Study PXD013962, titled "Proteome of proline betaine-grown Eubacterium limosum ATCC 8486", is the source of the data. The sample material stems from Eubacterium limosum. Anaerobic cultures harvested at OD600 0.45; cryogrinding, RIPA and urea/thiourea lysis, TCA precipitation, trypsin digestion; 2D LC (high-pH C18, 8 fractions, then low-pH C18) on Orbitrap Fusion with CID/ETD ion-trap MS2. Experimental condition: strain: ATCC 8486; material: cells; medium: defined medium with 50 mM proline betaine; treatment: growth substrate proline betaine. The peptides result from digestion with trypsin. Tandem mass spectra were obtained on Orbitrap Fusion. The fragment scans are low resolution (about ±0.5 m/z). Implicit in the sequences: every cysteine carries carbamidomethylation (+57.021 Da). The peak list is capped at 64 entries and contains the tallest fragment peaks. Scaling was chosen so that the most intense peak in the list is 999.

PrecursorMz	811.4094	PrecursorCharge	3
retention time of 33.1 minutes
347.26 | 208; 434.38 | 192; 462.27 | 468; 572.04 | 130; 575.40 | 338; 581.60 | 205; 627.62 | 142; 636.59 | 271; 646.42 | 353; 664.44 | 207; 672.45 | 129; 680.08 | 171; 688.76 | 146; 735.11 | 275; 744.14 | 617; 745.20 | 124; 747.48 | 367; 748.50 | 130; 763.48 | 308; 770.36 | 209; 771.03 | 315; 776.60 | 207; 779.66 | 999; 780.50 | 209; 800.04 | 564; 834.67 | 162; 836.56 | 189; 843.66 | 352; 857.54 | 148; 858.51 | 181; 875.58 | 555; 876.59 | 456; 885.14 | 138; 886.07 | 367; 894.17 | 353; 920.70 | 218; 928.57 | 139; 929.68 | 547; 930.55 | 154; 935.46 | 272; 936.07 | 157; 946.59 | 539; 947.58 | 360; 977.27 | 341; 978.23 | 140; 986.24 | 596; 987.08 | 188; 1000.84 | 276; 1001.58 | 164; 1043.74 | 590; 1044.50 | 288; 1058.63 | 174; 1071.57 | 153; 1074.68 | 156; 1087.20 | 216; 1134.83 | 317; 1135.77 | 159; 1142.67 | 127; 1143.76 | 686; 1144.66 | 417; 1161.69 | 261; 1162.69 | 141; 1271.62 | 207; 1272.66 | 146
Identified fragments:
347.26 → y3
462.27 → y4
572.04 → b11 2+
575.40 → y5
581.60 → y11 2+
636.59 → b12 2+
646.42 → y6
672.45 → y13-H2O 2+
680.08 → b13 2+
735.11 → b14-H2O 2+
744.14 → b14 2+
747.48 → y7
748.50 → y7 13C
779.66 → b15 2+
834.67 → b16-H2O 2+
843.66 → b16 2+
857.54 → y8-H2O
858.51 → y8-NH3
875.58 → y8
885.14 → b17-H2O 2+
894.17 → b17 2+
920.70 → b18-H2O 2+
928.57 → y9-H2O
929.68 → b18 2+
946.59 → y9
947.58 → y9 13C
986.24 → b19 2+
1043.74 → b20 2+
1071.57 → b10
1074.68 → y10
1087.20 → b21 2+
1142.67 → b11
1143.76 → b22 2+
1161.69 → y11
1162.69 → y11 13C
1271.62 → b12
1272.66 → b12 13C
Match: KDNITIDEAAAESQAQTALDSLK
P(correct): 99%
Theoretical neutral mass: 2431.2078 Da | Precursor mass error: -0.6 ppm | Matched intensity: 64% | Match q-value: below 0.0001 | Observed mass: 2431.206 Da